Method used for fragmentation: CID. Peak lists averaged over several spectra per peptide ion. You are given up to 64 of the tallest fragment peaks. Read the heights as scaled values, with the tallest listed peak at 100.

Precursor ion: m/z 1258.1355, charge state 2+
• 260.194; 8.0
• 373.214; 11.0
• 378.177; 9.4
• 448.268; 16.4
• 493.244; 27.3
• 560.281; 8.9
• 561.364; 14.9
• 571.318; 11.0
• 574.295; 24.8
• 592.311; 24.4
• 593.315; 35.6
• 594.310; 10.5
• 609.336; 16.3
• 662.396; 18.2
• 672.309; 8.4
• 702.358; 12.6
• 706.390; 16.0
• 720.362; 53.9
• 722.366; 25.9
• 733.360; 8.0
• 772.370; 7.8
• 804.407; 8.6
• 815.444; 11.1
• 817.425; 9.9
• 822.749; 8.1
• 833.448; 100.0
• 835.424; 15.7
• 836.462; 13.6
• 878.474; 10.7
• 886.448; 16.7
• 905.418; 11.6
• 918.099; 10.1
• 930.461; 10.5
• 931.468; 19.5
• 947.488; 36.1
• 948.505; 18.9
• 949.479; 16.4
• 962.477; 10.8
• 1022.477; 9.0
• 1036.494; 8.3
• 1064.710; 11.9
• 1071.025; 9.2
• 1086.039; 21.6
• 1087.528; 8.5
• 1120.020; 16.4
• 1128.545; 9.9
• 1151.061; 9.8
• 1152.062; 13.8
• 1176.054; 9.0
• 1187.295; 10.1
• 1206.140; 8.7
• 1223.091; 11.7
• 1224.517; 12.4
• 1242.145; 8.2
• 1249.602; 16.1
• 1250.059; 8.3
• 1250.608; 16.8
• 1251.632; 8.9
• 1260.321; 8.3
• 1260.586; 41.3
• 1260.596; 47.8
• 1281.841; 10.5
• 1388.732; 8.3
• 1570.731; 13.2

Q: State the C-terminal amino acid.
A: Lysine (K)

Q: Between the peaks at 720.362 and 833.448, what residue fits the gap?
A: With a residue mass of 113.084, leucine or isoleucine (L/I) matches the gap of 113.086.

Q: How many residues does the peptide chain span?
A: It has 22 residues.

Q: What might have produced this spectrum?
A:
- TLMFVQINPDVESYSETISTLK	confident, 99%

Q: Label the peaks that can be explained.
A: 260.19 is y(2); 448.27 is y(4); 561.36 is y(5); 662.40 is y(6); 878.47 is y(8); 1128.55 is y(10); 962.48 is y(17)^2; 1151.06 is y(20)^2; 493.24 is b(4); 592.31 is b(5); 720.36 is b(6); 833.45 is b(7); 947.49 is b(8); 574.30 is b(5)-H2O; 702.36 is b(6)-H2O; 815.44 is b(7)-H2O; 930.46 is b(8)-NH3; 1249.60 is parent-NH3^2; 378.18 is MFV internal; 948.51 is b(8) 13C

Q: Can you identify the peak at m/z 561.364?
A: Ion y(5) is the peak at m/z 561.364: the last 5 residues (ISTLK), charge 1+.

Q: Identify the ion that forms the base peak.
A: It is b(7) at m/z 833.448: the first 7 residues (TLMFVQI), charge 1+.

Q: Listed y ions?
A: y2, y4, y5, y6, y8, y10, y17 and y20.